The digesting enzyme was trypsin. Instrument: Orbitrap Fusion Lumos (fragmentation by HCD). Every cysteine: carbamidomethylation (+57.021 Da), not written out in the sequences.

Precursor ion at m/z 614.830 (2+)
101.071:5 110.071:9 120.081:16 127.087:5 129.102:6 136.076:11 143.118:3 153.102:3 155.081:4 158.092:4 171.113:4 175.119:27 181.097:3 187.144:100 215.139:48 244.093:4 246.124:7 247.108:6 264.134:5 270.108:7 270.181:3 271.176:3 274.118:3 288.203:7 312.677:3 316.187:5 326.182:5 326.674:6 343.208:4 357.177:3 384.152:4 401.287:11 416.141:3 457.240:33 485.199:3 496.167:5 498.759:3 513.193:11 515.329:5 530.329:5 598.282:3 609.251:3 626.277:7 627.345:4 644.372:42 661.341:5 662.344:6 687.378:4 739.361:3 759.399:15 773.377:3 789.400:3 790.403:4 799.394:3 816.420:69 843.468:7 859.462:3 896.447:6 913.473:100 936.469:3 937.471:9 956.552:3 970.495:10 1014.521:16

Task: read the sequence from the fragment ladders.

Precursor: m/z 614.830; charge: 2+; neutral mass: 1227.645 Da.

y series, read from the C-terminus, starting from water plus a proton (19.018):
y1 175.119: +156.101 = R
y2 288.203: +113.084 = L/I
y3 401.287: +113.084 = L/I
y4 530.329: +129.042 = E
y5 644.372: +114.043 = N
y6 759.399: +115.027 = D
y7 816.420: +57.021 = G
y8 913.473: +97.053 = P
y9 1014.521: +101.048 = T
Intact peptide (MH+) less the final y ion: 214.13 = possibly L/I + T (order not shown)

In the b series, reading runs from the N-terminus and begins at a proton (1.007):
b2 215.139: +214.132 = possibly L/I + T (order not shown)
b3 316.187: +101.048 = T

That gives [214.132]TPGDNELLR; these steps do not settle the rest. Any L could be I.

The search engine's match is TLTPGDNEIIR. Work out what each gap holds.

214.132 = TL (calculated 214.132)
Total: 1227.646 Da calculated, 1227.645 Da from the precursor.

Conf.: firm, 99%
Labelled peaks: 175.119 (y1+), 288.203 (y2+), 401.287 (y3+), 530.329 (y4+), 644.372 (y5+), 759.399 (y6+), 816.420 (y7+), 913.473 (y8+), 457.240 (y8++), 1014.521 (y9+), 215.139 (b2+), 316.187 (b3+), 158.092 (y1-NH3+), 271.176 (y2-NH3+), 627.345 (y5-NH3+), 799.394 (y7-NH3+), 896.447 (y8-NH3+), 498.759 (y9-H2O++), 187.144 (a2+), 127.087 (int(PG-CO)), 155.081 (int(PG)), 244.093 (int(NE)), 270.108 (int(PGD)), 357.177 (int(NEI)), 384.152 (int(PGDN)), 416.141 (int(GDNE)), 513.193 (int(PGDNE)), 626.277 (int(PGDNEI))